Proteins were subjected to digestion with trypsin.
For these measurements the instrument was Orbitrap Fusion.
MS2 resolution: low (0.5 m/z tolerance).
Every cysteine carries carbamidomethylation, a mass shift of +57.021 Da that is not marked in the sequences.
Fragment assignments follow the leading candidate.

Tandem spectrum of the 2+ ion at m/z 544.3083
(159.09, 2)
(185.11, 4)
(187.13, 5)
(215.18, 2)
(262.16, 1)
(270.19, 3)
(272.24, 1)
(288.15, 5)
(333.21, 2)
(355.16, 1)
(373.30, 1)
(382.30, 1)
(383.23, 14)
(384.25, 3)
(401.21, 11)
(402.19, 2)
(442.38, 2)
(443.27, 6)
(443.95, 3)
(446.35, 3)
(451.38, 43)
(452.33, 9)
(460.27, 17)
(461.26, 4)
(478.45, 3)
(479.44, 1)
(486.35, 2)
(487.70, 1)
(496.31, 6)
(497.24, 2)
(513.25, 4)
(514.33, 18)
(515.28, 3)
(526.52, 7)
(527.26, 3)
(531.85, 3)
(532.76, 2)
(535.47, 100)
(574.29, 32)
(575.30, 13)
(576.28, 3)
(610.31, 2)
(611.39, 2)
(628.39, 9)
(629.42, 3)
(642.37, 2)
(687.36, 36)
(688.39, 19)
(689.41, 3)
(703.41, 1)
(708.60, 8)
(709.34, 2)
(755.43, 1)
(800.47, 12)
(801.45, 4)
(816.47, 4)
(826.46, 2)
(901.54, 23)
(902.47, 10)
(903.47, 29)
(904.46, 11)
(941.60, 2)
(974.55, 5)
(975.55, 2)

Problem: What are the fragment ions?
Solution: [(187.13, "b2+"), (270.19, "b3-H2O+"), (288.15, "b3+"), (383.23, "b4-H2O+"), (401.21, "b4+"), (402.19, "b4+ isotope"), (443.27, "y4-NH3+"), (451.38, "y8++"), (460.27, "y4+"), (461.26, "y4+ isotope"), (486.35, "a5+"), (496.31, "b5-H2O+"), (497.24, "b5-H2O+ isotope"), (514.33, "b5+"), (515.28, "b5+ isotope"), (535.47, "precursor-H2O++"), (574.29, "y5+"), (575.30, "y5+ isotope"), (610.31, "b6-H2O+"), (628.39, "b6+"), (629.42, "b6+ isotope"), (687.36, "y6+"), (688.39, "y6+ isotope"), (800.47, "y7+"), (801.45, "y7+ isotope"), (901.54, "y8+"), (902.47, "y8+ isotope")]

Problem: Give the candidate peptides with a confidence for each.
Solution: SVTIINPSTR
Confidence: 98%
Next best: none close

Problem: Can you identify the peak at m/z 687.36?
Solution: m/z 687.36 represents y6+, namely the last 6 residues (INPSTR), charge 1+.

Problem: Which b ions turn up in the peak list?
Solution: b2, b3, b4, b5 and b6.